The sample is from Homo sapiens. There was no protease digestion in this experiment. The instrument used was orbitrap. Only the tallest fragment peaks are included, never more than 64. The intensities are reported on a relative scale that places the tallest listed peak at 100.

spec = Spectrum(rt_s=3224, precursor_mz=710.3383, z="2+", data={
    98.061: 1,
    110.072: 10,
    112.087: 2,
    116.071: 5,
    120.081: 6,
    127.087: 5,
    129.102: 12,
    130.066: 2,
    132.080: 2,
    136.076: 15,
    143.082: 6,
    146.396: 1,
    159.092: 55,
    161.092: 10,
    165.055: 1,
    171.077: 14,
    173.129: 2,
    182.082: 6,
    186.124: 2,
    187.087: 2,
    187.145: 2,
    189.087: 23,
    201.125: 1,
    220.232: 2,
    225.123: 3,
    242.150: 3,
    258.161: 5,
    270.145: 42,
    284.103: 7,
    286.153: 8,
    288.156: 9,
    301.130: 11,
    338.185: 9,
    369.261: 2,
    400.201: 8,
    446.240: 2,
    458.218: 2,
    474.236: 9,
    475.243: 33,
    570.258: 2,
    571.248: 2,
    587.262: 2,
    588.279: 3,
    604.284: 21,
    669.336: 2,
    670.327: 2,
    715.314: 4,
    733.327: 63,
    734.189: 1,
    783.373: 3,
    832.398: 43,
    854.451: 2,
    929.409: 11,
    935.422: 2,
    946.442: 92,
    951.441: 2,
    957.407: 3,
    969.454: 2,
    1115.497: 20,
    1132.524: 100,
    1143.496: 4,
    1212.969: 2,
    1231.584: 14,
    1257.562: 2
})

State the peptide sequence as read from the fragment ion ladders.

The precursor sits at m/z 710.3383 with charge 2+, so the neutral mass is 1418.662 Da.

y-ion series, C-terminus onward, starting at 19.018 (water plus a proton):
y1 182.082: +163.064 = Y
y2 338.185: +156.103 = R
y3 475.243: +137.058 = H
y4 604.284: +129.041 = E
y5 733.327: +129.043 = E
y6 832.398: +99.071 = V
y7 946.442: +114.044 = N
y8 1132.524: +186.082 = W
y9 1231.584: +99.060 = V
From: last y ion; to: whole peptide (MH+); difference: 188.09 = a gap that could be S + T

Here is the b series, read from the N-terminus and starting from a proton (1.007):
b2 189.087: +188.080 = a gap that could be G + M, or S + T
b3 288.156: +99.069 = V
b4 474.236: +186.080 = W
b5 588.279: +114.043 = N

Partial sequence: <gap 188.080>VWNVEEHRY.

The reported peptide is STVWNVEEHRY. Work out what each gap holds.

- ST: calculated 188.080, observed 188.080
Peptide mass: 1418.658 Da (calculated).

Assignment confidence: 99%
Peak labels: 1132.524 = y8; 946.442 = y7; 733.327 = y5; 159.092 = imm. W; 832.398 = y6; 270.145 = b3-H2O; 475.243 = y3; 189.087 = b2; 604.284 = y4; 1115.497 = y8-NH3; 136.076 = imm. Y; 171.077 = b2-H2O; 1231.584 = y9; 929.409 = y7-NH3; 301.130 = internal WN; 161.092 = a2; 110.072 = imm. H; 474.236 = b4; 288.156 = b3; 338.185 = y2; 286.153 = internal VW; 400.201 = internal VWN; 182.082 = y1; 258.161 = internal VW-CO; 715.314 = y5-H2O; 588.279 = b5; 571.248 = b5-NH3; 669.336 = b6-H2O; 587.262 = y4-NH3; 670.327 = b6-NH3; 173.129 = internal TV-CO; 458.218 = y3-NH3; 446.240 = a4; 112.087 = imm. R-NH3; 201.125 = internal TV